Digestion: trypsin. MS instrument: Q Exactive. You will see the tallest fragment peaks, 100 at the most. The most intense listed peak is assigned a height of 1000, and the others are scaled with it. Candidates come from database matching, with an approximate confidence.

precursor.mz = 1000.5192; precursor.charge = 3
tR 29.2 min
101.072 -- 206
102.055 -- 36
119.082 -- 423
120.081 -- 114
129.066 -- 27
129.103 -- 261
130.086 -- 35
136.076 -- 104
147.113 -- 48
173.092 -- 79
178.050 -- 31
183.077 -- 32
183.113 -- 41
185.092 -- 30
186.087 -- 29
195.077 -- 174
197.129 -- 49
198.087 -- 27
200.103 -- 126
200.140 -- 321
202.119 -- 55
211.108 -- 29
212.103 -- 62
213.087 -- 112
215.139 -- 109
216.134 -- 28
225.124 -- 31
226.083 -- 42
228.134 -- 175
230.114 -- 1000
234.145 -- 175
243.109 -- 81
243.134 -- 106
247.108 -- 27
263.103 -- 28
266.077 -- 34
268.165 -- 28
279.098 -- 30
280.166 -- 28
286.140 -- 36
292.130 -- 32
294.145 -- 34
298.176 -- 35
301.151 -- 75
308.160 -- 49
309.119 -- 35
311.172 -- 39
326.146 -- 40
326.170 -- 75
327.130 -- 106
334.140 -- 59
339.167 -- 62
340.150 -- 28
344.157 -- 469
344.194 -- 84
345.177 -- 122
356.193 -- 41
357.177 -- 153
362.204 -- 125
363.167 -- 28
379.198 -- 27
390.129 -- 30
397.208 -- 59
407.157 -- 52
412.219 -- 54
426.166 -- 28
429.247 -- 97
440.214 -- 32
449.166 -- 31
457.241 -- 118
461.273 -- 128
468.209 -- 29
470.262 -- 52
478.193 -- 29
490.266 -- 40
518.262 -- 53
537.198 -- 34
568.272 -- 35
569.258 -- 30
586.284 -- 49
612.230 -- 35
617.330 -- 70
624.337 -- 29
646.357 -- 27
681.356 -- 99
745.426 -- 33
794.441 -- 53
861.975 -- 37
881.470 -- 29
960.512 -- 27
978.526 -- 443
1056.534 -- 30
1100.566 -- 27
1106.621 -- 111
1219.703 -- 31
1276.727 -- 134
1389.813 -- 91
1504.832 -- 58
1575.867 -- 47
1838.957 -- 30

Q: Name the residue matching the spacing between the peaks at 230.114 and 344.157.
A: It works out to 114.043, which fits asparagine (N) (residue mass 114.043).

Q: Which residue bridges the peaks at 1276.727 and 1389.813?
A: Taking the difference yields 113.086, in agreement with leucine or isoleucine (L/I), residue mass 113.084.

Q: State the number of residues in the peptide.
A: The peptide has 27 residues.

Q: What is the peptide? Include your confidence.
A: {"TQNIELTAQYDFADLGLKPSLGYVQSK": "near certain, 99%"}

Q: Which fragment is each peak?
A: 230.11 -> b2+, 344.16 -> b3+, 978.53 -> y9+, 200.14 -> int. NI-CO, 129.10 -> y1-H2O+, 101.07 -> imm(Q), 228.13 -> int. NI, 234.15 -> y2+, 357.18 -> int. NIE, 1276.73 -> y12+, 461.27 -> y4+, 200.10 -> int. AQ, 362.20 -> y3+, 345.18 -> y3-NH3+, 457.24 -> b4+, 120.08 -> imm(F), 213.09 -> b2-NH3+, 1106.62 -> y10+, 215.14 -> int. LT, 243.13 -> int. IE, 327.13 -> b3-NH3+, 136.08 -> imm(Y), 681.36 -> y6+, 429.25 -> a4+, 1389.81 -> y13+, 344.19 -> y3-H2O+, 243.11 -> int. QN, 173.09 -> y3-NH3++, 301.15 -> int. TAQ, 617.33 -> int. PSLGYV, 212.10 -> b2-H2O+, 339.17 -> int. NIE-H2O, 334.14 -> int. DFA, 1504.83 -> y14+, 202.12 -> a2+, 794.44 -> y7+, 518.26 -> int. PSLGY, 407.16 -> int. QYD, 470.26 -> int. NIEL, 197.13 -> int. LT-H2O, 586.28 -> b5+, 147.11 -> y1+, 1575.87 -> y15+, 356.19 -> int. QNI, 326.15 -> b3-H2O+, 861.98 -> y16++, 102.06 -> imm(E), 286.14 -> int. DLG, 298.18 -> int. PSL, 130.09 -> y1-NH3+, 568.27 -> b5-H2O+, 440.21 -> b4-NH3+, 292.13 -> int. QY, 1219.70 -> y11+, 225.12 -> int. IE-H2O, 449.17 -> int. DFAD, 185.09 -> int. PS, 279.10 -> int. YD, 569.26 -> b5-NH3+, 1056.53 -> y19-NH3++, 478.19 -> int. AQYD, 624.34 -> y5+, 881.47 -> y8+, 363.17 -> int. AQY, 426.17 -> int. YDF, 280.17 -> int. PSL-H2O, 216.13 -> y2-H2O+, 263.10 -> int. DF, 960.51 -> y9-H2O+, 1100.57 -> y20++

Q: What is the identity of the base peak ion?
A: The signal at m/z 230.114 is annotated b2+: the first 2 residues (TQ), charge 1+.

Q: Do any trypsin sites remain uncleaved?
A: Missed cleavages: none.

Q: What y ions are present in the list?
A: y1, y2, y3, y4, y5, y6, y7, y8, y9, y10, y11, y12, y13, y14, y15, y16 and y20.

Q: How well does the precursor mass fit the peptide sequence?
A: Taking 1000.5169 as the calculated m/z, the error equals +2.3 ppm.